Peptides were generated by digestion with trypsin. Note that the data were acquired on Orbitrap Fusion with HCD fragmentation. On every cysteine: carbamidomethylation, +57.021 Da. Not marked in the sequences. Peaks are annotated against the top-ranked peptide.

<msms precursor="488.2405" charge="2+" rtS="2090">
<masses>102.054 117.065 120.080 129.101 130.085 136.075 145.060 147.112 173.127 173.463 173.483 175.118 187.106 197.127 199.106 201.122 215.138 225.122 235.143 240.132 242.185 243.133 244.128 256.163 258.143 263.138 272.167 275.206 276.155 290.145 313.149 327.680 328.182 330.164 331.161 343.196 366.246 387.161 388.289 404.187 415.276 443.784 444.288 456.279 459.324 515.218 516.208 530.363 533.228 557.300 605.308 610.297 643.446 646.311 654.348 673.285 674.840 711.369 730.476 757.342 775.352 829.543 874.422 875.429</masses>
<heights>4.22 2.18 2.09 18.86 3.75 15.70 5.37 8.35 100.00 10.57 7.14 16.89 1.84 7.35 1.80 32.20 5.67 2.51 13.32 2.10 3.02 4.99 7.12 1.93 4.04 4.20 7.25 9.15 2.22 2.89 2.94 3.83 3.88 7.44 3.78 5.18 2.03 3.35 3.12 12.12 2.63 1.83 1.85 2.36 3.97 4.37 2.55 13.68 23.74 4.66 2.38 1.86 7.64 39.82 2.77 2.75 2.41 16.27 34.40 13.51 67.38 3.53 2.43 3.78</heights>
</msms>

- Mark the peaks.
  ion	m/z
y1	175.118
y2	290.145
y3	404.187
y4	533.228
y5	646.311
y6	775.352
b2	201.122
b3	330.164
y3-NH3	387.161
y4-H2O	515.218
y6-H2O	757.342
a2	173.127
int. LE-CO	215.138
int. LE-H2O	225.122
int. LE	243.133
immonium E	102.054

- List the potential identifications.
  SLELENDR (99%)
Probable second peptide in the scan: SGVSLAALKK (2+), giving b2 145.060, y1 147.112, b3 244.128, y2 275.206, b4 331.161, y3 388.289, y4 459.324, y5 530.363, y6 643.446, y7 730.476, y8 829.543